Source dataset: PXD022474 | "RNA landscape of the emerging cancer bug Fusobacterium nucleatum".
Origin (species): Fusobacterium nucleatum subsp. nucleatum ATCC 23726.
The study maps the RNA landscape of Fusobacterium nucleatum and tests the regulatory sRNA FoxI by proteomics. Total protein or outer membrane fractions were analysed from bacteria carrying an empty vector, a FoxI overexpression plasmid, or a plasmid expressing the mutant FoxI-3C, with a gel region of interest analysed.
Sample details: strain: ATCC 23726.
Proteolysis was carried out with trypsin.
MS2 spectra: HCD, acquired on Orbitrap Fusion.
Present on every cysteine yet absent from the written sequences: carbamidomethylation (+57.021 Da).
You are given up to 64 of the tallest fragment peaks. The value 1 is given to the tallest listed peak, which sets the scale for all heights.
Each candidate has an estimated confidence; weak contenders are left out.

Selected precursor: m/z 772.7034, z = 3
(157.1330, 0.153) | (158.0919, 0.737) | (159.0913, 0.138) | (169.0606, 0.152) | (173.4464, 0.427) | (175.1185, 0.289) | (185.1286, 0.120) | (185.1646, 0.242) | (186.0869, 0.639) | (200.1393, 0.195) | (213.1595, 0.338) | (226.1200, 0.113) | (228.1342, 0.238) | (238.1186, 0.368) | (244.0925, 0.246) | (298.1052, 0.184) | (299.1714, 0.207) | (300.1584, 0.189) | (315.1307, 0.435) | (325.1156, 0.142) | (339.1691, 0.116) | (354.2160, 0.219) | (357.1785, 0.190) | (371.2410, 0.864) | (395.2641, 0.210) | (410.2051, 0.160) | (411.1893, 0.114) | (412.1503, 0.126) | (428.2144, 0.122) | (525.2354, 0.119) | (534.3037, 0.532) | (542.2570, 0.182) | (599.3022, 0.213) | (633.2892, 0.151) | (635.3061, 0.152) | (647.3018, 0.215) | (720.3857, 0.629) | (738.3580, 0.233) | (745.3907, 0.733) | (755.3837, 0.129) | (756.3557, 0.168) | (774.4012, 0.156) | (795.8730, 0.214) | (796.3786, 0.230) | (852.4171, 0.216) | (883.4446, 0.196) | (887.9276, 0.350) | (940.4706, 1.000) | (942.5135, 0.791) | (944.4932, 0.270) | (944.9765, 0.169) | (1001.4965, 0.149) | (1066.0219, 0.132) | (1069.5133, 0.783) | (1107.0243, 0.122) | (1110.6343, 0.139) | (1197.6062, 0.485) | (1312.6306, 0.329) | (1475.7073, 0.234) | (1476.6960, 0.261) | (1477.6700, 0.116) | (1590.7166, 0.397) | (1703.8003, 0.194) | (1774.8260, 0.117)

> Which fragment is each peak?
y1 at 175.12, y3 at 371.24, y4 at 534.30, y5 at 720.39, y6 at 883.44, y7 at 940.47, y8 at 1069.51, y9 at 1197.61, y9^2 at 599.30, y10 at 1312.63, y11 at 1475.71, y11^2 at 738.36, y12 at 1590.72, y12^2 at 795.87, y13 at 1703.80, y13^2 at 852.42, y14 at 1774.83, y14^2 at 887.93, y16^2 at 1001.50, y17^2 at 1066.02, b2 at 186.09, b3 at 315.13, b5 at 542.26, y3-NH3 at 354.22, b2-NH3 at 169.06, b3-NH3 at 298.11, b4-NH3 at 412.15, b5-NH3 at 525.24, a2 at 158.09, internal LA-CO at 157.13, internal LA at 185.13, internal NL-CO at 200.14, internal NL at 228.13, internal EN at 244.09, internal NLA at 299.17, internal ALD at 300.16, internal ENL-H2O at 339.17, internal ENL at 357.18, internal AENL at 428.21, immonium W at 159.09, y12^2+i at 796.38

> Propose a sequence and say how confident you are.
NAENLALDYDKEGYWYPVR
Posterior probability: 99%
Other candidates: -

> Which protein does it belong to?
ABC transporter, solute-binding protein (HMPREF0397_0121, D5RA86), residues 122 to 140.

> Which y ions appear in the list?
y1, y3, y4, y5, y6, y7, y8, y9, y10, y11, y12, y13, y14, y16 and y17.